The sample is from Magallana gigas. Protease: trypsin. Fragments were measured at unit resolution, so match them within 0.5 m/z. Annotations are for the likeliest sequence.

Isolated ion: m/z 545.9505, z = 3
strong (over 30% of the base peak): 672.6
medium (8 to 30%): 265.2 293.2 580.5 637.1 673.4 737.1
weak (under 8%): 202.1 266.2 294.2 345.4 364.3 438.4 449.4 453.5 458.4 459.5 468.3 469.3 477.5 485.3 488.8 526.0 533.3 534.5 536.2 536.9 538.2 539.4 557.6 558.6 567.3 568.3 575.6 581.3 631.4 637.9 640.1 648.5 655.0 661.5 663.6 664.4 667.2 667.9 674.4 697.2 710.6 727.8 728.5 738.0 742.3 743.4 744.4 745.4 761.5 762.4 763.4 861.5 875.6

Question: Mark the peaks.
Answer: [(762.4, "y6"), (875.6, "y7"), (580.5, "y10++"), (637.1, "y11++"), (672.6, "y12++"), (737.1, "y13++"), (293.2, "b2"), (364.3, "b3"), (534.5, "b5"), (761.5, "b7"), (536.9, "b10-H2O++"), (265.2, "a2"), (763.4, "y6 iso1")]

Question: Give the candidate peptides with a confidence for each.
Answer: YEALGNIITDHVYK
Est. probability: 99%

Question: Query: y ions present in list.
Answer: y6, y7, y10, y11, y12 and y13.

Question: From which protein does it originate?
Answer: Arb2 domain-containing protein (CGI_10003651, K1R8U3), residues 153 to 166 (not unique: other genes encoding it, 1).

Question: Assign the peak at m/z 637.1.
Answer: For m/z 637.1, the assignment is y11++: the last 11 residues (LGNIITDHVYK), charge 2+.